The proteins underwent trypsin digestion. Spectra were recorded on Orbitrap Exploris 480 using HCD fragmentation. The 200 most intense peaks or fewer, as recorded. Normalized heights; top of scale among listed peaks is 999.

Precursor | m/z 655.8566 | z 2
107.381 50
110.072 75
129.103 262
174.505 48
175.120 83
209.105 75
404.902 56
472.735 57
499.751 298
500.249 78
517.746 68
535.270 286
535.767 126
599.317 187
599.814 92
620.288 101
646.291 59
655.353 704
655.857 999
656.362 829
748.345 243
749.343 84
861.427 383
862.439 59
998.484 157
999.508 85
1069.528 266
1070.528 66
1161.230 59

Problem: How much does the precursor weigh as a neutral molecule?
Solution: Take the m/z, subtract 1.00728, multiply what remains by 2, and you get 1309.699 Da.

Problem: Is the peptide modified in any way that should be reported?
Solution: No modification to report.

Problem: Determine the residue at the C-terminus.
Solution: That is arginine (R).

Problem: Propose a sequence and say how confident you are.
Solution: LKAHLQENMAR
Reliability: very high
Other candidates: none

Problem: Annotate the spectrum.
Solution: 110.072 imm. H; 175.120 y1; 209.105 AH internal; 499.751 y8(2+); 500.249 y8(2+) isotope; 535.270 y9(2+); 535.767 y9(2+) isotope; 599.317 y10(2+); 599.814 y10(2+) isotope; 620.288 y5; 655.857 parent(2+); 656.362 parent(2+) isotope; 748.345 y6; 749.343 y6 isotope; 861.427 y7; 998.484 y8; 1069.528 y9; 1070.528 y9 isotope

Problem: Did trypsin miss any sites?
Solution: Missed sites: 1, after K2.

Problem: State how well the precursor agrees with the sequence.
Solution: The deviation from the calculated m/z of 655.8535 is +4.7 ppm.

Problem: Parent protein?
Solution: endopeptidase La (C3Y92_19745, A0A4P6HT51, Solidesulfovibrio carbinolicus), residues 446 to 456.

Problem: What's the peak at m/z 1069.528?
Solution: The ion observed at m/z 1069.528 is y9. It represents the last 9 residues (AHLQENMAR), charge 1+.